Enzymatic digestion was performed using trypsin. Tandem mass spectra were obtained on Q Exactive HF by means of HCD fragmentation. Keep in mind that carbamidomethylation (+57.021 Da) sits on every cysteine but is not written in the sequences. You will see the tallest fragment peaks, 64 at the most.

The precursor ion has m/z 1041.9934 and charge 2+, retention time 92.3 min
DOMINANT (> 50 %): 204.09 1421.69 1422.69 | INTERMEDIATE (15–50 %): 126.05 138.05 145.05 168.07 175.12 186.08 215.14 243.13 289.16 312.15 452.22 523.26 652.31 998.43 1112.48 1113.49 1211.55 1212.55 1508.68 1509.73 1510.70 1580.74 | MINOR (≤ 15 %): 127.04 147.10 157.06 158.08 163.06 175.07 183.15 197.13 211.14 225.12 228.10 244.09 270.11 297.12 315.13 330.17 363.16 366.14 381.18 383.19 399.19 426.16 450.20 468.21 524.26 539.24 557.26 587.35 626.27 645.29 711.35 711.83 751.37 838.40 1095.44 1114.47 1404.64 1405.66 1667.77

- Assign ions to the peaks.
  175.12 [y(1) +R], 289.16 [y(2) +N], 452.22 [y(3) +Y], 523.26 [y(4) +A], 652.31 [y(5) +E], 751.37 [y(6) +V], 838.40 [y(7) +S], 998.43 [y(8) +C], 1112.48 [y(9) +N], 1211.55 [y(10) +V], 1421.69 [y(12) +PI], 711.35 [y(12)^2+], 243.13 [b(2) +EL], 330.17 [b(3) +S], 1095.44 [y(9)-NH3], 1404.64 [y(12)-NH3], 225.12 [b(2)-H2O], 312.15 [b(3)-H2O], 399.19 [b(4)-H2O], 557.26 [b(6)-H2O], 215.14 [a(2)], 1113.49 [y(9) iso1], 1422.69 [y(12) iso1]

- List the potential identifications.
  ELSSSASPIVNCSVEAYNR, 99%